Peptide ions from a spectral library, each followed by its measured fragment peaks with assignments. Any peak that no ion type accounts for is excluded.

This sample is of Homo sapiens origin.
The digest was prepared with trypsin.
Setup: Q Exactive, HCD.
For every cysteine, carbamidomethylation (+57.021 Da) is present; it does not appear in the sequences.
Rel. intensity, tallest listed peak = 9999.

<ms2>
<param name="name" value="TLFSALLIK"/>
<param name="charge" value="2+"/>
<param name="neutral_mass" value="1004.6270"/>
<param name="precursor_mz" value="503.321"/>
<mass_to_charge>120.081 129.102 130.086 147.113 159.076 185.128 187.144 199.180 207.113 215.139 217.097 227.175 233.164 235.107 260.196 261.160 272.160 288.134 298.212 306.145 373.280 385.244 419.229 486.365 557.403 644.432 773.491 791.501</mass_to_charge>
<int>2968 661 367 844 127 188 9999 253 146 1468 318 301 270 199 731 192 946 801 226 797 635 1009 984 272 318 1014 121 1844</int>
<label>"immonium F" "y1-H2O" "y1-NH3" "y1" "int. SA" "int. AL" "a2" "int. LL-CO" "int. FS-CO" "b2" "int. FS-H2O" "int. LL" "int. LF-CO" "int. FS" "y2" "int. LF" "int. SAL" "int. FSA-H2O" "int. ALL" "int. FSA" "y3" "int. SALL" "int. LFSA" "y4" "y5" "y6" "y7-H2O" "y7"</label>
</ms2>
Chance of being right: 99%

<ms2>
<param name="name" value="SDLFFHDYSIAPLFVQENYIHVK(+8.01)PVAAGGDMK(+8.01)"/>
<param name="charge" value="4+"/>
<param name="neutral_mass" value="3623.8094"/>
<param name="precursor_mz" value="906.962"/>
<mass_to_charge>110.071 120.081 136.076 137.116 141.102 155.127 169.097 183.149 211.144 219.149 228.134 247.143 286.167 316.149 358.212 515.230 657.303 747.348 808.435 853.430 862.374 872.953 928.470 936.979 986.519 989.542 1025.434 1060.053 1088.606 1094.453 1112.465 1165.122 1207.541 1296.585</mass_to_charge>
<int>3230 9999 3808 2878 1167 2074 1875 8290 7553 4965 1302 2204 4580 1365 3501 1769 2160 1523 1400 6415 1488 1354 2490 1639 2695 3520 2036 2634 1914 3613 5273 1846 2998 6000</int>
<label>"immonium H" "immonium F" "immonium Y" "y1-H2O" "int. AP-CO" "y1" "int. AP" "int. PL-CO" "int. PL" "int. FV-CO" "int. VQ" "int. FV" "y2" "b3" "int. PLF" "y5" "y7" "b6" "y15^2" "y9" "b7" "y16^2" "y17-NH3^2" "y17^2" "y18^2" "y10" "b8" "y19^2" "y11" "b9-H2O" "b9" "y21^2" "b10-H2O" "b11"</label>
</ms2>
Chance of being right: 99%

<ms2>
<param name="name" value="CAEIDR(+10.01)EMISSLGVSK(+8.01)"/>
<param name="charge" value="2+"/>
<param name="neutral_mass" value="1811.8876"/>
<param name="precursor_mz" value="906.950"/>
<mass_to_charge>129.102 133.043 137.117 155.127 157.097 201.123 204.081 224.149 232.075 242.159 258.145 341.226 361.116 398.249 508.214 511.334 564.756 598.365 599.267 612.840 642.785 643.285 685.403 736.838 884.387 897.945 898.442 987.429 1015.420 1128.504 1215.547 1284.561 1302.567 1387.662 1415.649 1472.673 1543.747 1571.748</mass_to_charge>
<int>1502 517 5160 3585 516 509 981 2208 1773 9999 621 1342 2367 4024 802 1318 1163 840 1373 780 551 827 1346 681 664 1491 2108 542 1587 1983 618 581 1419 1164 952 2750 2044 1573</int>
<label>"int. GV-CO" "a1" "y1-H2O" "y1" "int. GV" "int. IS" "a2" "y2-H2O" "b2" "y2" "int. SLG" "y3" "b3" "y4" "b8^2" "y5" "b9^2" "y6" "b10-H2O^2" "y11^2" "b11-H2O^2" "b11-H2O^2+i" "y7" "b13^2" "b7" "precursor-H2O^2" "precursor-NH3^2" "a8" "b8" "b9" "b10" "b11-H2O" "b11" "a12" "b12" "b13" "a14" "b14"</label>
</ms2>
Chance of being right: 99%

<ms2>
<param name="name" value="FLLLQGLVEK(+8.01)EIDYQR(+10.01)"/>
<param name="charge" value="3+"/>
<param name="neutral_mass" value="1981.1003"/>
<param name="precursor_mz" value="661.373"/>
<mass_to_charge>101.071 102.055 120.081 136.076 143.118 171.112 185.127 185.164 186.087 199.180 201.123 213.159 227.174 229.118 233.164 242.150 248.148 261.159 266.159 270.181 299.171 355.233 374.243 412.255 476.247 591.275 599.315 684.363 704.359 739.388 739.884 748.396 804.935 833.398 861.478 969.512 1080.532 1098.551 1197.619 1367.724</mass_to_charge>
<int>1048 250 9999 1498 443 450 1217 384 449 1592 500 325 886 331 7031 857 514 4148 270 295 1553 238 846 654 2668 962 254 863 845 687 1488 602 852 1329 1116 1103 283 1844 1175 1009</int>
<label>"immonium Q" "immonium E" "immonium F" "immonium Y" "int. GL-CO" "int. GL" "y1" "int. LV-CO" "int. QG" "int. LL-CO" "int. VE-CO" "int. LV" "int. LL" "int. VE" "a2" "int. LQ" "int. EK(+8.01)-H2O" "b2" "int. EK(+8.01)" "int. GLV" "int. LQG" "int. LLQ" "b3" "int. LLQG" "y3" "y4" "y9^2" "y11^2" "y5" "y12-H2O^2" "y12-NH3^2" "y12^2" "y13^2" "y6" "y14^2" "y7" "y8-H2O" "y8" "y9" "y11"</label>
</ms2>
Chance of being right: 99%

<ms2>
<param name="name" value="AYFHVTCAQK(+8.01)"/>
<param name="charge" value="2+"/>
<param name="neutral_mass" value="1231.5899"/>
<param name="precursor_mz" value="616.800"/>
<mass_to_charge>101.071 110.071 120.081 133.043 136.075 137.116 155.127 207.112 235.107 265.174 266.158 283.185 354.221 384.201 426.216 491.237 499.753 519.230 714.367 851.431 998.491</mass_to_charge>
<int>1698 5439 4416 1650 7665 9999 2668 3969 1786 701 961 590 743 696 2445 1008 804 1065 2223 1374 686</int>
<label>"immonium Q" "immonium H" "immonium F" "immonium C(cam)" "immonium Y" "y1-H2O" "y1" "a2" "b2" "y2-H2O" "y2-NH3" "y2" "y3" "int. FHV" "y7^2" "y8-NH3^2" "y8^2" "b4" "y6" "y7" "y8"</label>
</ms2>
Chance of being right: 99%